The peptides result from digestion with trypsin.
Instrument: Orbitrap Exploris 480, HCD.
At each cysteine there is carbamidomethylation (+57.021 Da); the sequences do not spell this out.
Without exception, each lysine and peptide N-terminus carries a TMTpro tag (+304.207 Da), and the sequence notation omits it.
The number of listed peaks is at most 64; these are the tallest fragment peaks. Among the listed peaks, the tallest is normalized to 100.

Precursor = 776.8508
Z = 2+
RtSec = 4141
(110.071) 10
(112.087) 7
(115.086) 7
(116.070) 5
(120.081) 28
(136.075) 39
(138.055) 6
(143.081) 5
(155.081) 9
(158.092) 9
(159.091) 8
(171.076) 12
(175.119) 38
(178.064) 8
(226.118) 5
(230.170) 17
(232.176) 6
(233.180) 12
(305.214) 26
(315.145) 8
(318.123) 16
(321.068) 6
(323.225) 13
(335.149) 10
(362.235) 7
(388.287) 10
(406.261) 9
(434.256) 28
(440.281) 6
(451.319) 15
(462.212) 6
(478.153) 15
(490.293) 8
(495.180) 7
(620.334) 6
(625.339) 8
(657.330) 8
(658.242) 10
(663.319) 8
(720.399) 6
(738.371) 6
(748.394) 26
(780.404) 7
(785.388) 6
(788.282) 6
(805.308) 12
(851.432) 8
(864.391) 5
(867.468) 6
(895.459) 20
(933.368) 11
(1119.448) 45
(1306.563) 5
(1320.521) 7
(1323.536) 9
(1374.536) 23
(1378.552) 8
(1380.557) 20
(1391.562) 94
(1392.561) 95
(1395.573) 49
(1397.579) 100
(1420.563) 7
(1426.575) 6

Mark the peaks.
{"y7": 1119.448, "Imm-Y": 136.075, "y1": 175.119, "Imm-F": 120.081, "b1": 434.256, "b3": 748.394, "tag ion": 305.214, "b4": 895.459, "y2-NH3": 318.123, "y3-NH3": 478.153, "y5": 805.308, "y6": 933.368, "y2": 335.149, "y4": 658.242, "y1-NH3": 158.092, "a1": 406.261, "Imm-W": 159.091, "Imm-R-NH3": 112.087, "y3": 495.180, "b2": 620.334, "int. WQF": 462.212, "y5-NH3": 788.282, "a3": 720.399, "a4": 867.468}

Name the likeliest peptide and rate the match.
EWQFYCCR
Reliability: high, 99%
Not ruled out: -

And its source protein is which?
Dermatopontin (DPT, Q07507), residues 127 to 134.